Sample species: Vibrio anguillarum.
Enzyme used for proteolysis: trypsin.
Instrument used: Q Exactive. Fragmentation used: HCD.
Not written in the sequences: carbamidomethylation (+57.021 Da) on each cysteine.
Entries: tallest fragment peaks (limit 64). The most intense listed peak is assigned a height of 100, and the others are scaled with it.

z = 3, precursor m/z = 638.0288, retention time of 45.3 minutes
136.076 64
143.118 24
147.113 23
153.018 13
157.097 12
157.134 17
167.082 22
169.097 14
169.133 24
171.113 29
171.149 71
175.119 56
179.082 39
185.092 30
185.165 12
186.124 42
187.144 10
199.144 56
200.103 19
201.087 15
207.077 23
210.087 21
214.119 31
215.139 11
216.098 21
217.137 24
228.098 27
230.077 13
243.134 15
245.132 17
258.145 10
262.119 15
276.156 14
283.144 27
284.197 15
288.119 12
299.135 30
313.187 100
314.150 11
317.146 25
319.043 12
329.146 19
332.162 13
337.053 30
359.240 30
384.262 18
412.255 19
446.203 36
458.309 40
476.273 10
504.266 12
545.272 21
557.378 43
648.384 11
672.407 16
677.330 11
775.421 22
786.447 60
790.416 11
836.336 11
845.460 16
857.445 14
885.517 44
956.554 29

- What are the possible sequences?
    VVNVPSFNVAVNDVVAIR (0.99)

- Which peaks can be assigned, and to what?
  313.187 [b3] | 171.149 [a2] | 786.447 [y7] | 175.119 [y1] | 199.144 [b2] | 885.517 [y8] | 557.378 [y5] | 458.309 [y4] | 446.203 [internal PSFN] | 359.240 [y3] | 956.554 [y9] | 545.272 [internal PSFNV] | 412.255 [b4] | 329.146 [internal VND] | 384.262 [a4] | 672.407 [y6] | 284.197 [internal VAI] | 857.445 [b8] | 332.162 [internal PSF] | 314.150 [internal PSF-H2O]

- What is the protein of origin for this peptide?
  Small ribosomal subunit protein uS4 (rpsD, A0A191W6K0), residues 129 to 146.

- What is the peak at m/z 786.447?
  That's y7 at m/z 786.447, in other words the last 7 residues (NDVVAIR), charge 1+.

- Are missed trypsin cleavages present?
  The peptide contains none.